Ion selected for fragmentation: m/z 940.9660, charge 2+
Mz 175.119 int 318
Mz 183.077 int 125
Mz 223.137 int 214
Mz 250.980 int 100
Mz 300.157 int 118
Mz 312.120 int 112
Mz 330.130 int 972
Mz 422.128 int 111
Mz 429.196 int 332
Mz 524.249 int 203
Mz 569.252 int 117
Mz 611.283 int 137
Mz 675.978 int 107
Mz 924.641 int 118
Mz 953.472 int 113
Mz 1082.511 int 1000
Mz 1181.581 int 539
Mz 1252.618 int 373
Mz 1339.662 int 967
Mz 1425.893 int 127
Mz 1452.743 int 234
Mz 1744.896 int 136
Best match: EAEVLSAVEQTISSFDR (0.99)
Modifications: none; Theoretical neutral mass: 1879.9163 Da; Error: +0.6 ppm; Bond coverage: 10 of 16; Order not shown by the fragments: E1-E3, Q10-I12, S14-D16
What each peak is: [(1082.51, "y9"), (330.13, "b3"), (1339.66, "y12"), (1181.58, "y10"), (1252.62, "y11"), (429.20, "b4"), (175.12, "y1"), (1452.74, "y13"), (524.25, "y4"), (611.28, "y5"), (183.08, "b2-H2O"), (300.16, "int AEV"), (953.47, "y8"), (312.12, "b3-H2O")]

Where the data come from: The biological source of the sample is Nitrososphaera viennensis EN76. Sample details: strain: EN76; material: cells; treatment: copper limitation (TETA chelator); time: 13 days; extract: TRIzol protein extract. Enzyme used for proteolysis: trypsin. Run on Q Exactive Plus. Processing: isotope clusters collapsed and converted to charge 1; other peaks left as measured.